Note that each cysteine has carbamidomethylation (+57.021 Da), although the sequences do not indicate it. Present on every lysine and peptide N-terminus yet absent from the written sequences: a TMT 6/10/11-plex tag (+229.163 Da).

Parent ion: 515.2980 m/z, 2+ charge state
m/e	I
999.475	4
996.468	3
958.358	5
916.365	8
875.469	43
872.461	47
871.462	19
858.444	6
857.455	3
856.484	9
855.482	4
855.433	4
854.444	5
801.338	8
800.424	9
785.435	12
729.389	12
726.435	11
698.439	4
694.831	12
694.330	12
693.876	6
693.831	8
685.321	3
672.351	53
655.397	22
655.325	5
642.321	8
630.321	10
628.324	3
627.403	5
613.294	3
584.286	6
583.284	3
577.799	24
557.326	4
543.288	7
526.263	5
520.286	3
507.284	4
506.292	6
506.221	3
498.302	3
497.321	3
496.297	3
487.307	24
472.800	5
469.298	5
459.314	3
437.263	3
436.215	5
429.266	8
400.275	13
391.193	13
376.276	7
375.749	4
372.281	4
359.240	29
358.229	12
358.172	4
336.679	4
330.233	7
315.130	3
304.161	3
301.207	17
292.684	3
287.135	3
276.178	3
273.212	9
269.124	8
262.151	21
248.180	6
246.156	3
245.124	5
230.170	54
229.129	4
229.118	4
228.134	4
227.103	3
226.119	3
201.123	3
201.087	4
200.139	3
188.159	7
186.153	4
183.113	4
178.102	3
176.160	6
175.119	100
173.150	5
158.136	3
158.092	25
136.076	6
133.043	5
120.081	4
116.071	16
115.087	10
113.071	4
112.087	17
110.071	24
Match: AAGPISER - 0.80 or APLSQER - 0.10
Another sequence also explains some of the peaks.
Neutral mass: 1028.581 Da
Explained peaks under the best match: 175.119: y1; 230.170: intact tag; 158.092: y1-NH3; 301.207: b1; 112.087: immonium R-NH3; 391.193: y3; 729.389: y7; 726.435: b6; 273.212: a1; 429.266: b3; 506.292: prec-H2O²⁺; 855.482: b7; 698.439: a6; 287.135: y2-NH3; 226.119: int(AGP); 304.161: y2

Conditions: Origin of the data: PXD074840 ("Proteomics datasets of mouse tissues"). Sample source (organism): Mus musculus. Enzyme used for proteolysis: trypsin. MS2 spectra: HCD, acquired on Orbitrap Exploris 240.